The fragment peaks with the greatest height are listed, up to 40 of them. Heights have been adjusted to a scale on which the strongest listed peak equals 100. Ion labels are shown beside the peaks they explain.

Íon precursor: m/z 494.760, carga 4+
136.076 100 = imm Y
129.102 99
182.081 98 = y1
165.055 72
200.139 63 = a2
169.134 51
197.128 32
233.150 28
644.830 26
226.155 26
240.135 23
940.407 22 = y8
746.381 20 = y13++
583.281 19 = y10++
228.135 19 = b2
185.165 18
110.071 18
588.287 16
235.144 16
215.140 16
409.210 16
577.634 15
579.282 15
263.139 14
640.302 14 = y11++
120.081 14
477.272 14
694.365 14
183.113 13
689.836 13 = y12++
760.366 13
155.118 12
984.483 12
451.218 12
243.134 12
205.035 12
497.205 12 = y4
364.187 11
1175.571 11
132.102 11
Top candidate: NLEKIVNPKGEEKPSMY
Confidence: very strong
PTMs: none
Share of listed intensity explained: 36%
Bonds covered: 8 of 16
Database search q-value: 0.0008
Source protein: Proteasome activator complex subunit 2 (PSME2, Q9UL46)
Protein's organism: Homo sapiens
Neutral mass: 1975.011 Da
Stretches of unproven order: N1-L2, E3-K4, P8-K9, G10-K13, P14-M16

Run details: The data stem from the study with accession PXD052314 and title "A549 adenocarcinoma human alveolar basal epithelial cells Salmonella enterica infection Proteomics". Species listed for the study: Escherichia coli and Homo sapiens. The workflow contained no protease digestion step. The fragmentation method was HCD, and the measurements were made on Orbitrap Exploris 480.